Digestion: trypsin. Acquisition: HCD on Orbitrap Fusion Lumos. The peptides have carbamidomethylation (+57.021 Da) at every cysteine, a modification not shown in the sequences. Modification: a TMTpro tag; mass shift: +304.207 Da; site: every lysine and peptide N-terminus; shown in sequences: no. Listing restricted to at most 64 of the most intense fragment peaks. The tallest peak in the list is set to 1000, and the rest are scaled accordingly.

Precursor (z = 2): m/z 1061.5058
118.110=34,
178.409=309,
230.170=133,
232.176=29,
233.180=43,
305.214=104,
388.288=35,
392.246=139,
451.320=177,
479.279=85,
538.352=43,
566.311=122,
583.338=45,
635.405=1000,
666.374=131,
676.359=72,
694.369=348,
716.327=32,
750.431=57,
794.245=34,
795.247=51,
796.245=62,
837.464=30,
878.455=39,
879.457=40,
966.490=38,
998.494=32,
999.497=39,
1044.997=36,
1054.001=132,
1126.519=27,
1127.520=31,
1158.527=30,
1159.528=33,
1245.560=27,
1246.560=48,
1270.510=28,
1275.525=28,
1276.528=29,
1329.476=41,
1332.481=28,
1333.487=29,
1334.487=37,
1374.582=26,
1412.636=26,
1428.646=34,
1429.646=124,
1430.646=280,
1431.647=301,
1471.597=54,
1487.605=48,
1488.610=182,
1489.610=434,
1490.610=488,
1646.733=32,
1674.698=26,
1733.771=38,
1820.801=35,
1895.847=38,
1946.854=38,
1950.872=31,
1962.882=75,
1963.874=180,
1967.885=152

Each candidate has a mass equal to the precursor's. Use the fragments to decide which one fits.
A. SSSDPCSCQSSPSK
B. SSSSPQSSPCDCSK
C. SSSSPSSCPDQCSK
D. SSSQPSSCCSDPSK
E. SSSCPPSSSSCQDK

Option: D; peptide: SSSQPSSCCSDPSK. Ion matches (b and y): 7 for A, 6 for B, 5 for C, 12 for D and 4 for E.

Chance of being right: 99%
Peak labels:
- 451.320: y1
- 538.352: y2
- 635.405: y3
- 750.431: y4
- 837.464: y5
- 1428.646: y10
- 392.246: b1
- 479.279: b2
- 566.311: b3
- 694.369: b4
- 878.455: b6
- 1487.605: b11
- 676.359: b4-H2O
- 666.374: a4
- 305.214: intact tag
- 879.457: b6+i